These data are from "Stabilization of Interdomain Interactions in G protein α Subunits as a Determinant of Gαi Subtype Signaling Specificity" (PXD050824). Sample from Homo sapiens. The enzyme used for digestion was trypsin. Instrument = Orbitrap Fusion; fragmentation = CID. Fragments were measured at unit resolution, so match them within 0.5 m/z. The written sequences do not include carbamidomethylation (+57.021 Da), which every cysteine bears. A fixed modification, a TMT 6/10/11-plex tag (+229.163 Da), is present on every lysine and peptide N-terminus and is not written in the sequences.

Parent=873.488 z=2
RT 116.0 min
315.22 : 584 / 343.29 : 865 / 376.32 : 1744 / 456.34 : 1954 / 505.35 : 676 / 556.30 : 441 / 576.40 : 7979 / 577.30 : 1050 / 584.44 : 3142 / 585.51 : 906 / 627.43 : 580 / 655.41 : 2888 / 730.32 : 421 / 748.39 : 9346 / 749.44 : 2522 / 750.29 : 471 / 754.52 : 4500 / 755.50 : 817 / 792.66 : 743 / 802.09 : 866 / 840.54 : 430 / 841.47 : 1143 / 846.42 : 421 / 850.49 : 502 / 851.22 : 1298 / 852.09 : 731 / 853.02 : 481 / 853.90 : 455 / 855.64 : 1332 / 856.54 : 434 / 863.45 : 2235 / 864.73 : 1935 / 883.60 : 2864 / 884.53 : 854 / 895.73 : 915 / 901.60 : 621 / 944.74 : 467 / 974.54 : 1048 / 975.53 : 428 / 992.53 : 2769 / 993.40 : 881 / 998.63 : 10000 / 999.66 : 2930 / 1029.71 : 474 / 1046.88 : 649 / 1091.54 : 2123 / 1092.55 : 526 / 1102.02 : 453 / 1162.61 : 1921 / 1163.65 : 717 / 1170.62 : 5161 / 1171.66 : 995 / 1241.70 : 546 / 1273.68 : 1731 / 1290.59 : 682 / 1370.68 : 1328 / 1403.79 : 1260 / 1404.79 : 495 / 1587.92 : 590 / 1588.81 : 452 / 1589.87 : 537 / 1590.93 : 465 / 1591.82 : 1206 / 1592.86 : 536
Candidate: LLQAVEN[Deamidated]GDAEK (prob. 99%)
Formula: C70[13C]8H130N16[15N]2O26
Monoisotopic mass: 1744.9613 Da
Share of listed intensity explained: 83%
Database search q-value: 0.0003
Protein: Ankycorbin (RAI14, Q9P0K7)
Observed mass: 1744.961 Da
Order not shown by the fragments: G8-D9
Fragment matches: a1 (315.22), b1 (343.29), y1 (376.32), b2 (456.34), y2 (505.35), a3 (556.30), y3 (576.40), y3 13C (577.30), b3 (584.44), b3 13C (585.51), a4 (627.43), b4 (655.41), y5-H2O (730.32), y5 (748.39), y5 13C (749.44), b5 (754.52), b5 13C (755.50), y6-NH3 (846.42), y6 (863.45), precursor-H2O 2+ (864.73), b6 (883.60), b6 13C (884.53), y7-H2O (974.54), y7 (992.53), y7 13C (993.40), b7 (998.63), b7 13C (999.66), y8 (1091.54), y8 13C (1092.55), y9 (1162.61), y9 13C (1163.65), b9 (1170.62), b9 13C (1171.66), b10 (1241.70), y10-NH3 (1273.68), y10 (1290.59), b11 (1370.68), y11 (1403.79), y11 13C (1404.79)